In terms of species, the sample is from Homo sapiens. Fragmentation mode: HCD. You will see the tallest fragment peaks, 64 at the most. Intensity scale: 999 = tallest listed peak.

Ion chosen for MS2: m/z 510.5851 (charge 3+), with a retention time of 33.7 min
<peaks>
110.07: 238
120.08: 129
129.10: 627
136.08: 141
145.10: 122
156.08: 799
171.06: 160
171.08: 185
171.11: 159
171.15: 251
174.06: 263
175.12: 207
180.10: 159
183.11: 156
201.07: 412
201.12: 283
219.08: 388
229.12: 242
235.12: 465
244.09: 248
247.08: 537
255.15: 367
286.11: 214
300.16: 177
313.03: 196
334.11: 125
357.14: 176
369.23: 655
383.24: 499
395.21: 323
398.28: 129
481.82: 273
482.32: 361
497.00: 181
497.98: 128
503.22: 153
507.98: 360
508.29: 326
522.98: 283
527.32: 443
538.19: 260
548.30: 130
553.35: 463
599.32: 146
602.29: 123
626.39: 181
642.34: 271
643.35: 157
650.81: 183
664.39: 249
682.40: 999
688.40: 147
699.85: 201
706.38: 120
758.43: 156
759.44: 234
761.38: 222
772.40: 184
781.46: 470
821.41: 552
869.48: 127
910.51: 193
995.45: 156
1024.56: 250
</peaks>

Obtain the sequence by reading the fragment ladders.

The precursor m/z of 510.5851 at charge 3+ translates to a neutral mass of 1528.733 Da.

y ladder, starting at 19.018 for water plus a proton, read from the C-terminus:
y1 156.08: +137.06 = H
y2 255.15: +99.07 = V
y3 383.24: +128.09 = K
y4 482.32: +99.08 = V
y5 553.35: +71.03 = A
y6 682.40: +129.05 = E
y7 781.46: +99.06 = V
y8 910.51: +129.05 = E
y9 1024.56: +114.05 = N
Final y -> MH+: 505.18 = an unresolved gap

Take a proton (1.007) as the start and read the b series from the N-terminus:
b2 247.08: +246.07 = maybe D + M; order not shown
b3 334.11: +87.03 = S

Joining the ladders at b 334.11 and y 1024.56: 172.08 = maybe A + T; order not shown

That gives [gap 246.07]S[gap 172.08]NEVEAVKVH; these steps do not settle the rest.

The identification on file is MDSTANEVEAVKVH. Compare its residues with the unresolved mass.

- MD: calculated 246.067, observed 246.07
- TA: calculated 172.085, observed 172.08
Total: 1528.719 Da calculated, 1528.733 Da from the precursor.

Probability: 99%
Ions assigned:
y1	156.08
y2	255.15
y3	383.24
y4	482.32
y5	553.35
y6	682.40
y7	781.46
y8	910.51
y9	1024.56
y10++	548.30
y12++	642.34
y13++	699.85
b2	247.08
b3	334.11
y6-H2O	664.39
a2	219.08
internal-VEA	300.16
internal-AVKV	398.28
immonium H	110.07